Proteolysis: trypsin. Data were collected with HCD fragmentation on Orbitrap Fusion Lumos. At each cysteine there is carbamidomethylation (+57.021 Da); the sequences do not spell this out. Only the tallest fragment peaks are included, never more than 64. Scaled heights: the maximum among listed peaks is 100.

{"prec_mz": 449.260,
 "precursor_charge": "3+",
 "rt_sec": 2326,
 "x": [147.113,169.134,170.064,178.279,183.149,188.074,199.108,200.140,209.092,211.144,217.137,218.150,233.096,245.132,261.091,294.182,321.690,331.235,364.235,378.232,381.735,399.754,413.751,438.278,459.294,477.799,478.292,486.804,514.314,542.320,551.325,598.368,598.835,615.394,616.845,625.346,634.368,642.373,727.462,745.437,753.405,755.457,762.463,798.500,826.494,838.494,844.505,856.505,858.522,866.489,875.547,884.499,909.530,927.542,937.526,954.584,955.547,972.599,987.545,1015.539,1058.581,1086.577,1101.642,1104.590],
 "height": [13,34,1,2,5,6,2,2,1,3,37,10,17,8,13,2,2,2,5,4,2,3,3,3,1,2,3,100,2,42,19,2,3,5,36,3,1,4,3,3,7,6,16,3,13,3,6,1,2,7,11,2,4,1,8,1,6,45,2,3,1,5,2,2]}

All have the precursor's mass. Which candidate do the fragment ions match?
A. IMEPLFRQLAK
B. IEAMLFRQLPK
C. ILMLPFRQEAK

Answer: A
Matched ions (b and y): 16 for A, 2 for B and 3 for C.

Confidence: very high
Assignments: {"y1": 147.11, "int. PL-CO": 183.15, "y2-H2O": 200.14, "int. PL": 211.14, "a2": 217.14, "y2": 218.15, "int. ME-CO": 233.10, "b2": 245.13, "int. ME": 261.09, "y3": 331.24, "y6^2+": 381.74, "y7^2+": 438.28, "y4": 459.29, "y8-NH3^2+": 478.29, "y8^2+": 486.80, "int. PLFR": 514.31, "y9-H2O^2+": 542.32, "y9^2+": 551.33, "y5-NH3": 598.37, "y5": 615.39, "y10^2+": 616.85, "int. PLFRQ": 642.37, "y6-NH3": 745.44, "int. PLFRQL": 755.46, "y6": 762.46, "y7-NH3": 858.52, "y7": 875.55, "y8": 972.60, "a8": 987.55, "b8": 1015.54, "y9": 1101.64}